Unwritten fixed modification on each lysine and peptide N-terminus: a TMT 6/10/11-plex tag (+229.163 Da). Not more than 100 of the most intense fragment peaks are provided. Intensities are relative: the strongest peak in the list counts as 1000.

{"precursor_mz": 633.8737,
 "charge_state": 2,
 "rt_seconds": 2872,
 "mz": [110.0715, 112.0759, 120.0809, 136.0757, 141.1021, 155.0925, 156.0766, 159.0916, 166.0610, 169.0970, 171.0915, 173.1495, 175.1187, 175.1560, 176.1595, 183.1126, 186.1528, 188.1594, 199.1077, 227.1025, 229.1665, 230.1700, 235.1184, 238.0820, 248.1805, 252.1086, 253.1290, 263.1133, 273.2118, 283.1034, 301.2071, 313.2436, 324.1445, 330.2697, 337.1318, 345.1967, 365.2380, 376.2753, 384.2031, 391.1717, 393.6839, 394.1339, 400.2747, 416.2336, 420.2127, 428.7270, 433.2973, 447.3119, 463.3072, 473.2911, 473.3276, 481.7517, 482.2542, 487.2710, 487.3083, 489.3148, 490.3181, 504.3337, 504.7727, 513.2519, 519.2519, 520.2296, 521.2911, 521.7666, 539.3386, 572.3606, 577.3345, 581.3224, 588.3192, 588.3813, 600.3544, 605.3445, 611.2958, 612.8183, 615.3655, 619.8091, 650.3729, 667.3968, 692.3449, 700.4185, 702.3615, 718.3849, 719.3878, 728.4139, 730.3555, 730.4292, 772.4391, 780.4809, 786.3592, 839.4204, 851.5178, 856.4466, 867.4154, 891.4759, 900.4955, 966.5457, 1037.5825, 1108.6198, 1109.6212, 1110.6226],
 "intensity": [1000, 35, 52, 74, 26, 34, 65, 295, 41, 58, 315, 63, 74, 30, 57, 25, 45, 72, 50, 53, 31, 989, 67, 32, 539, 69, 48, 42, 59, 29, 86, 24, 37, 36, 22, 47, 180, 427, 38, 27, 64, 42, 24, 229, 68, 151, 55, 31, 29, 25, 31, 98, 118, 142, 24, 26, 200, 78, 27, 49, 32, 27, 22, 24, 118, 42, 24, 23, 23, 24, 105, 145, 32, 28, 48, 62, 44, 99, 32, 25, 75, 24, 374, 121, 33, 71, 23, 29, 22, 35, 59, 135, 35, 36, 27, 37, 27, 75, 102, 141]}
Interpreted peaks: intact tag 230.1700, y1 376.2753, b2 416.2336, b3 487.2710, b5 728.4139, y2 539.3386, b4 600.3544, y3 667.3968, b1 301.2071, imm(Y) 136.0757, a1 273.2118, y5 851.5178, y3-NH3 650.3729, a4 572.3606, y6 966.5457, b6 891.4759, y4 780.4809, a5 700.4185
Best hit: ADAIQYK (very strong, 99%)
Modifications: only the fixed ones
Formula: C52[13C]8H97N11[15N]2O16
Calculated monoisotopic mass: 1265.7385 Da
Precursor error: -4.5 ppm
Bonds covered: 6 of 6
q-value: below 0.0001

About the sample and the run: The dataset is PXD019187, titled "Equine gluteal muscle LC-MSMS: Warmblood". Species: Equus caballus. Recorded for this sample: strain: Warmblood; material: gluteus medius muscle; mixed groups: myofibrillar myopathy and control horses in one TMT10 set; extract: RIPA buffer protein extract, tryptic peptides. Protein cleavage by trypsin. Source instrument: Q Exactive HF.